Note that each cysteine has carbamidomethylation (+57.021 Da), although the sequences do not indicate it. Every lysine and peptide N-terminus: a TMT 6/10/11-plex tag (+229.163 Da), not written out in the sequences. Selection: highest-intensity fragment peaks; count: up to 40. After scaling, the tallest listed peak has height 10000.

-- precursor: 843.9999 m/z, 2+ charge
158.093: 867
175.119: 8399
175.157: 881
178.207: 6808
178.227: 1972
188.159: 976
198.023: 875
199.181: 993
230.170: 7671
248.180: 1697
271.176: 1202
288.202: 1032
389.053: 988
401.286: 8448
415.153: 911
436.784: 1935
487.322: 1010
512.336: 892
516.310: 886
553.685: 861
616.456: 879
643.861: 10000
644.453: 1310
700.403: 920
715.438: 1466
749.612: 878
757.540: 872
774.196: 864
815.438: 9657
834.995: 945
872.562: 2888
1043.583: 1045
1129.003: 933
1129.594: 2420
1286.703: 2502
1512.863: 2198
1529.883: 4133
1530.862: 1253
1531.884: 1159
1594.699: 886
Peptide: GKLDGNQDLIR
Confidence: confident
Modifications: only the fixed ones
Formula: C67[13C]8H129N19[15N]2O22
Error: +1.3 ppm
Explained intensity: 63%
Cleavages seen: 7 of 10
From protein: Isocitrate dehydrogenase [NADP], mitochondrial (Idh2, P54071)
Measured neutral mass: 1685.985 Da
Ion assignments:
  175.12 y1
  288.20 y2
  401.29 y3
  516.31 y4
  815.44 y7
  644.45 b2
  757.54 b3
  872.56 b4
  1286.70 b8
  643.86 b8++
  700.40 b9++
  1512.86 b10
  158.09 y1-NH3
  271.18 y2-NH3
  616.46 a2
  835.00 precursor-H2O++
  230.17 whole tag

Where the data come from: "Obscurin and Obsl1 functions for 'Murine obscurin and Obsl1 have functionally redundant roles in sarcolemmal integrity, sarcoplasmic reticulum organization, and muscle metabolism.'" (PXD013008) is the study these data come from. Material from Mus musculus was analysed. Recorded for this sample: run type: fraction series; material: soleus muscle. Protease used: trypsin. Instrument: LTQ Orbitrap Elite; fragmentation: HCD.